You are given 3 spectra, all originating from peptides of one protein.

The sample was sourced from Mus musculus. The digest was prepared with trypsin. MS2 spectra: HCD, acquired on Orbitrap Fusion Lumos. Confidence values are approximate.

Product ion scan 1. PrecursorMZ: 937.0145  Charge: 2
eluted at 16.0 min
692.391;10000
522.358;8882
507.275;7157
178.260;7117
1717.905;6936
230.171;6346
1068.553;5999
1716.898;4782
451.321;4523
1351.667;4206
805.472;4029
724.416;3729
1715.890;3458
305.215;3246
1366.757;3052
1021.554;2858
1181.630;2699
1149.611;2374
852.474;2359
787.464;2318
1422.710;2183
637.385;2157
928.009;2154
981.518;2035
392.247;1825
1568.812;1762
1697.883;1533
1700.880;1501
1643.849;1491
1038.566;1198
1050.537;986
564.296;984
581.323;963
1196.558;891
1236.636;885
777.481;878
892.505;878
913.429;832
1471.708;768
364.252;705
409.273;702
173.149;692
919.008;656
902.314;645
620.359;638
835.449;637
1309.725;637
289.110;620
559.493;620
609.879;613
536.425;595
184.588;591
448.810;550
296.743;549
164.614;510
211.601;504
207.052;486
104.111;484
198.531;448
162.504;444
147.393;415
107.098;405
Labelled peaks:
692.391 b4
522.358 y2
1068.553 y7
451.321 y1
1351.667 b10
805.472 b5
724.416 y4
305.215 intact tag
1021.554 b7
1181.630 y8
1149.611 b8
852.474 y5
787.464 b5-H2O
1422.710 b11
637.385 y3
928.009 precursor-H2O 2+
981.518 y6
1050.537 y7-H2O
1236.636 b9
777.481 a5
892.505 b6
620.359 y3-NH3
835.449 y5-NH3
Best hit: SDGK(tmtpro)ISEQSDAK(tmtpro) 99%

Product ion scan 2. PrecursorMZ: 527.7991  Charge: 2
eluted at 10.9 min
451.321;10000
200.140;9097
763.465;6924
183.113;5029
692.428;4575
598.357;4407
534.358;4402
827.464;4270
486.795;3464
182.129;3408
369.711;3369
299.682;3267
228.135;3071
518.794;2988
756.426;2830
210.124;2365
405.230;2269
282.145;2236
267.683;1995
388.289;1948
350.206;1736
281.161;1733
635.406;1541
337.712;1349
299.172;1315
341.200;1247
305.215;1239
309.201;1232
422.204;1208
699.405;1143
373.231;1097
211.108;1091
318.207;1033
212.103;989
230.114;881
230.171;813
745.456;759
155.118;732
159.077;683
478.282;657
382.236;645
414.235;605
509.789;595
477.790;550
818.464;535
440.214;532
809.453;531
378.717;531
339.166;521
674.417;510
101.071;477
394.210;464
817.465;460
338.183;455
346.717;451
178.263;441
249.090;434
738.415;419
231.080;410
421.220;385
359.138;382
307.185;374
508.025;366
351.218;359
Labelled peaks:
451.321 y1
200.140 a2
763.465 y5-CH4SO
692.428 y4-CH4SO
598.357 y2
534.358 y2-CH4SO
827.464 y5
369.711 y4-H2O 2+
228.135 b2
518.794 precursor-H2O 2+
756.426 y4
210.124 b2-H2O
405.230 y5-H2O 2+
282.145 b3-NH3
281.161 b3-H2O
635.406 y3-CH4SO
299.172 b3
305.215 intact tag
699.405 y3
211.108 b2-NH3
212.103 internal AGT-H2O
230.114 internal AGT
159.077 internal GT
382.236 y5-CH4SO 2+
414.235 y5 2+
440.214 b5-NH3
809.453 y5-H2O
378.717 y4 2+
339.166 b4-NH3
101.071 a1
338.183 b4-H2O
346.717 y4-CH4SO 2+
249.090 internal TM(ox)
738.415 y4-H2O
231.080 internal TM(ox)-H2O
Best hit: QVAGTM(ox)K(tmtpro) 99%

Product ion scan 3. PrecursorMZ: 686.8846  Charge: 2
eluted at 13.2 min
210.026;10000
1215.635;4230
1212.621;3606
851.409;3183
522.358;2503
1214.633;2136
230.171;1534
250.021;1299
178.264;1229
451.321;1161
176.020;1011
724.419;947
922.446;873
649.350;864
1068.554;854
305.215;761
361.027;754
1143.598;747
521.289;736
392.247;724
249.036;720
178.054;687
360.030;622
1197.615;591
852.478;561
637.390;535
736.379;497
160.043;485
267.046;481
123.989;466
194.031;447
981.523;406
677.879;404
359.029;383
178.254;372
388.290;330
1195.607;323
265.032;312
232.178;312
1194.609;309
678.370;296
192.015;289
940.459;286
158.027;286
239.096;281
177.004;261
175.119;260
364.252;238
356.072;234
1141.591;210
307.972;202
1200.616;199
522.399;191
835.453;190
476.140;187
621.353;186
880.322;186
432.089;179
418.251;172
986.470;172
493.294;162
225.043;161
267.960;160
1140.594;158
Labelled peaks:
851.409 b5
522.358 y2
451.321 y1
724.419 y4
922.446 b6
649.350 b3
305.215 intact tag
521.289 b2
392.247 b1
852.478 y5
637.390 y3
736.379 b4
981.523 y6
677.879 precursor-H2O 2+
678.370 precursor-NH3 2+
364.252 a1
835.453 y5-NH3
621.353 a3
493.294 a2
Best hit: (tmtpro)-SEQSDAK(tmtpro) 99%

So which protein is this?
ATP synthase F(1) complex subunit alpha, mitochondrial (Atp5f1a, Q03265).

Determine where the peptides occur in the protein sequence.
QVAGTMK (428-434), SDGKISEQSDAK (528-539), SEQSDAK (533-539).

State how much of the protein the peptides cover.
Out of 553 residues, 19; that is 3%.